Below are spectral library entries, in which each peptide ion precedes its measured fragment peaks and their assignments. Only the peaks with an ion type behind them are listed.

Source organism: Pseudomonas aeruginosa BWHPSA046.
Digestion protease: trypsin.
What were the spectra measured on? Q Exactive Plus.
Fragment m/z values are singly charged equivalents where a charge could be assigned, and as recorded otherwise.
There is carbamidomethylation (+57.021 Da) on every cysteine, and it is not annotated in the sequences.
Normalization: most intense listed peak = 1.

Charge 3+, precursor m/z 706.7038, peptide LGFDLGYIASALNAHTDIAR
171.113=0.172 b_2
175.119=0.289 y_1
193.098=0.065 int(GY-CO)
201.124=0.171 int(DL-CO)
221.093=0.118 int(GY)
229.119=0.300 int(DL)
246.156=0.063 y_2
249.159=0.089 int(YI-CO)
263.103=0.163 int(FD)
277.156=0.057 int(YI)
286.140=0.128 int(DLG)
318.184=0.051 b_3
320.124=0.361 int(GFD)
334.177=0.303 int(LGY)
343.200=0.062 int(IASA)
359.241=0.204 y_3
405.215=0.159 a_4
433.208=0.540 b_4
505.775=0.105 y_9 2+
541.297=0.091 y_10 2+
575.316=0.222 y_5
576.303=0.059 y_11-NH3 2+
668.353=0.161 y_13-NH3 2+
712.372=0.521 y_6
766.389=0.071 b_7
778.408=0.069 y_15-NH3 2+
783.409=0.289 y_7
834.947=0.109 y_16-NH3 2+
843.451=0.076 y_16 2+
897.455=0.708 y_8
1010.539=0.627 y_9
1081.571=0.214 y_10
1168.606=1.000 y_11
1239.650=0.718 y_12
1352.733=0.490 y_13
1515.793=0.257 y_14
1572.817=0.568 y_15
Probability correct: 99%

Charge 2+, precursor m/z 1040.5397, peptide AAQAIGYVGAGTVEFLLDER
143.082=0.028 b_2
175.119=0.072 y_1
200.103=0.060 int(AQ)
228.134=0.030 int(VGA)
271.140=0.267 b_3
304.162=0.285 y_2
313.187=0.034 int(QAI)
314.183=0.038 a_4
342.178=0.428 b_4
384.224=0.035 int(AQAI)
419.189=0.056 y_3
427.268=0.048 a_5
455.263=0.072 b_5
512.285=0.054 b_6
532.274=0.067 y_4
647.351=0.022 a_7
675.348=0.074 b_7
756.406=0.022 b_8-H2O
774.416=0.053 b_8
792.427=0.076 y_6
921.468=0.079 y_7
1020.541=0.078 y_8
1121.586=0.065 y_9
1160.597=0.030 y_10-H2O
1178.605=0.323 y_10
1249.644=0.175 y_11
1288.649=0.043 b_14
1306.665=1.000 y_12
1405.733=0.485 y_13
1568.796=0.198 y_14
1607.804=0.043 y_15-H2O
1625.818=0.927 y_15
1738.902=0.189 y_16
1809.944=0.058 y_17
Probability correct: 99%

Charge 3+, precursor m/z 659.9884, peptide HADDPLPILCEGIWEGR
143.118=0.053 int(GI-CO)
159.091=0.095 immonium W
171.112=0.039 int(GI)
175.119=0.141 y_1
183.149=0.262 int(PL-CO)
209.103=0.076 b_2
211.143=0.196 int(PL)
232.140=0.122 y_2
274.122=0.054 int(LC)
325.150=0.030 b_6 2+
347.103=0.034 int(CEG)
361.187=0.047 y_3
373.677=0.134 b_7 2+
439.157=0.255 b_4
536.209=0.175 b_5
547.263=0.268 y_4
621.299=0.091 a_6
649.291=1.000 b_6
717.365=0.538 y_6
831.437=0.049 a_8
846.413=0.293 y_7
859.423=0.292 b_8
972.518=0.068 b_9
1006.440=0.624 y_8
1119.519=0.261 y_9
1329.653=0.194 y_11
Probability correct: 99%